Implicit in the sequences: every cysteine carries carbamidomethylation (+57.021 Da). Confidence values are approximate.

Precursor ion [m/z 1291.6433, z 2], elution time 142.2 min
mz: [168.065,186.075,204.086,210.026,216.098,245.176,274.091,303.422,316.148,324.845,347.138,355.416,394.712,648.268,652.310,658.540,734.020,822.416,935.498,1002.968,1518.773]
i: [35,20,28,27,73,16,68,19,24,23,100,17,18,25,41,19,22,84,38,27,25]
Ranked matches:
- TNMVLQDSITQWMVLGISTSETK (low)
Peak labels: 216.10 = b2 | 316.15 = int(DSI) | 347.14 = b3 | 652.31 = y6 | 822.42 = y8 | 935.50 = y9

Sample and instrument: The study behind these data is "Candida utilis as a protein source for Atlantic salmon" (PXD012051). The sample analysed here came from Salmo salar. Sample conditions: material: blood plasma. The protease used was trypsin. MS/MS acquired on Q Exactive.